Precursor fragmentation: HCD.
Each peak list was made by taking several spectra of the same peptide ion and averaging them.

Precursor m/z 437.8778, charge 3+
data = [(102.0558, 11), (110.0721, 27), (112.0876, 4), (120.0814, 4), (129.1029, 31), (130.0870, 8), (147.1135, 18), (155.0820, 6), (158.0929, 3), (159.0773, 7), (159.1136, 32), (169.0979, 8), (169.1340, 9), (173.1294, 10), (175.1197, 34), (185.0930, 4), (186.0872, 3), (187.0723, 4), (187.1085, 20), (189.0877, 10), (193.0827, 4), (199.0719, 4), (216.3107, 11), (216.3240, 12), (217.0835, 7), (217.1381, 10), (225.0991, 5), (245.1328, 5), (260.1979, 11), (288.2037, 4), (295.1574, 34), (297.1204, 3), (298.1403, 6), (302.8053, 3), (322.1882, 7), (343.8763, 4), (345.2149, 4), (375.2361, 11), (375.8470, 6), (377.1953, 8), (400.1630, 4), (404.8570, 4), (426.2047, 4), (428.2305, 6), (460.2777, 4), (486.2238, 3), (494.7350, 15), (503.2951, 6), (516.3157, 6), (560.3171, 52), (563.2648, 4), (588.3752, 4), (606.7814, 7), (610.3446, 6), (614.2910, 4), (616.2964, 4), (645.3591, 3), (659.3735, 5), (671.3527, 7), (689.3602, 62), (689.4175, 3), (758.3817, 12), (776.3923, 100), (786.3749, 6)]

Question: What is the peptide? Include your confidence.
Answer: VSHHFDERER, 0.99

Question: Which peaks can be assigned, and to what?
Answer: 102.0558: Imm-E | 110.0721: Imm-H | 112.0876: Imm-R-NH3 | 120.0814: Imm-F | 158.0929: y_1-NH3 | 159.1136: a_2 | 169.0979: b_2-H2O | 175.1197: y_1 | 187.1085: b_2 | 295.1574: y_4++ | 375.8470: y_8+++ | 400.1630: HFD internal | 404.8570: y_9+++ | 426.2047: y_6++ | 486.2238: y_7-NH3++ | 494.7350: y_7++ | 563.2648: y_8++ | 606.7814: y_9++